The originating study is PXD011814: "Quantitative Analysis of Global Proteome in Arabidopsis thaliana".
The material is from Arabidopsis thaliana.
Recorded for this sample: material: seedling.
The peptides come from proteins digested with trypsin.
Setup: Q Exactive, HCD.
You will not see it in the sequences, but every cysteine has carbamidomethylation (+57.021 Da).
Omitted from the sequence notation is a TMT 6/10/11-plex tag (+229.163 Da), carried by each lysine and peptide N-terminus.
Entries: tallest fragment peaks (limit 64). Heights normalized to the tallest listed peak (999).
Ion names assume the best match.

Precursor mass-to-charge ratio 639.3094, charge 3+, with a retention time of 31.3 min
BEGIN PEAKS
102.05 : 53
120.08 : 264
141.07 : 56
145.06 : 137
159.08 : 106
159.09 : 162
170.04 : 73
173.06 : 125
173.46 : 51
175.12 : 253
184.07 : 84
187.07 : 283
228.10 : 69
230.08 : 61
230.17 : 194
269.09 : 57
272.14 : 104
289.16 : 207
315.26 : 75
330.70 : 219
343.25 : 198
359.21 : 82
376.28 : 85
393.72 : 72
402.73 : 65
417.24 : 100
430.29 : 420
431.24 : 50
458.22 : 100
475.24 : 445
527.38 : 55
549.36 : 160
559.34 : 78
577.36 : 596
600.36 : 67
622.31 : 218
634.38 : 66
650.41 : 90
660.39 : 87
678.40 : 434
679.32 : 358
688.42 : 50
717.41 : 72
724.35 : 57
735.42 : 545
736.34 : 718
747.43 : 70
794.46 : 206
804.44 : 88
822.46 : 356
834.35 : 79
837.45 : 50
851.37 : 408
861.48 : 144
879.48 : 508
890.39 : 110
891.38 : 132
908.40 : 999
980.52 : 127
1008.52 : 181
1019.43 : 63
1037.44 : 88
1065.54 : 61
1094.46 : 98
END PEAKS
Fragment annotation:
| m/z | ion |
|---|---|
| 175.12 | y1 |
| 289.16 | y2 |
| 475.24 | y3 |
| 622.31 | y4 |
| 851.37 | y7 |
| 908.40 | y8 |
| 1037.44 | y9 |
| 1094.46 | y10 |
| 343.25 | b1 |
| 430.29 | b2 |
| 577.36 | b3 |
| 678.40 | b4 |
| 735.42 | b5 |
| 822.46 | b6 |
| 879.48 | b7 |
| 1008.52 | b8 |
| 1065.54 | b9 |
| 272.14 | y2-NH3 |
| 458.22 | y3-NH3 |
| 834.35 | y7-NH3 |
| 1019.43 | y9-H2O |
| 559.34 | b3-H2O |
| 660.39 | b4-H2O |
| 717.41 | b5-H2O |
| 804.44 | b6-H2O |
| 315.26 | a1 |
| 549.36 | a3 |
| 650.41 | a4 |
| 794.46 | a6 |
| 980.52 | a8 |
| 141.07 | internal TG-H2O |
| 145.06 | internal GS |
| 159.08 | internal TG |
| 173.06 | internal GN[+0.9840] |
| 187.07 | internal GE |
| 230.08 | internal GN[+0.9840]G |
| 102.05 | immonium E |
| 120.08 | immonium F |
| 159.09 | immonium W |
| 230.17 | whole tag |
Likeliest peptide: LSFTGSGEGN[+0.9840]GGFWNR
Chance of being right: 98%
Mods: deamidation on N10 | Formula: C82[13C]4H123N22[15N]O27 | Calculated mass: 1914.9063 Da | Intensity explained: 75% | Cleavages seen: 13 of 15 | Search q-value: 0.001